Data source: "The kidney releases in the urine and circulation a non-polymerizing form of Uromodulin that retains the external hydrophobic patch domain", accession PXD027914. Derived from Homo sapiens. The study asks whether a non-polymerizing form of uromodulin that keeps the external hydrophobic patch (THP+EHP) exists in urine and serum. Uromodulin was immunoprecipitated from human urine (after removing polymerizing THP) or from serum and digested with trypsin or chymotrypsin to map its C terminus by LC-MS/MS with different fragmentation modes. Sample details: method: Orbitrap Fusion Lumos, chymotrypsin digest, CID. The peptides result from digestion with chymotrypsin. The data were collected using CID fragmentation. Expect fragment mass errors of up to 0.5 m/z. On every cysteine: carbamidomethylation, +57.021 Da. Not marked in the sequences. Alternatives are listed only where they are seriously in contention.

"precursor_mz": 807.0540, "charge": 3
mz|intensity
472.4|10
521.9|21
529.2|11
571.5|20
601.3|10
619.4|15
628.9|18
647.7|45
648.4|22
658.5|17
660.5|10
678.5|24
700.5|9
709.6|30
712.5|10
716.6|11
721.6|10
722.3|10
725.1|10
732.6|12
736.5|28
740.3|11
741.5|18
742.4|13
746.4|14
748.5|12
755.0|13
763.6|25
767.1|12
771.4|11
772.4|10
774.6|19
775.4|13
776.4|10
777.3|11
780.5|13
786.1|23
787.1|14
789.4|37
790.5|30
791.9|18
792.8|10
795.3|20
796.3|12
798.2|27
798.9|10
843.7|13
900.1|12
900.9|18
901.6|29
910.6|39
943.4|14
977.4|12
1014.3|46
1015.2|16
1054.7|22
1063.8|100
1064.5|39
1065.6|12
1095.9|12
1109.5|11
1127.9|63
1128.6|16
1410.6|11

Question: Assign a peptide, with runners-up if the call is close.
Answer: RTPEVTCVVVDVSQDDPEVQF
Reliability: confident

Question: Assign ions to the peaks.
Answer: 1063.8 -> b19++, 1127.9 -> b20++, 1014.3 -> b18++, 1064.5 -> y9+, 678.5 -> b12++, 786.1 -> b14++, 521.9 -> b9++, 571.5 -> b10++, 900.9 -> b16++, 628.9 -> b11++, 619.4 -> y5+, 943.4 -> b8+, 843.7 -> b15++, 1065.6 -> y9+ M+1, 977.4 -> y8+, 722.3 -> b13++, 472.4 -> b8++, 601.3 -> y5-H2O+

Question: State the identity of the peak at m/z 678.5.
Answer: The ion b12++ gives the peak at m/z 678.5; it corresponds to the first 12 residues (RTPEVTCVVVDV), charge 2+.

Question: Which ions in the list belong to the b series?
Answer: b8, b9, b10, b11, b12, b13, b14, b15, b16, b18, b19 and b20.

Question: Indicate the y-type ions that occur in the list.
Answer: y5, y8 and y9.

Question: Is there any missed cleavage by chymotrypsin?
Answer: None present.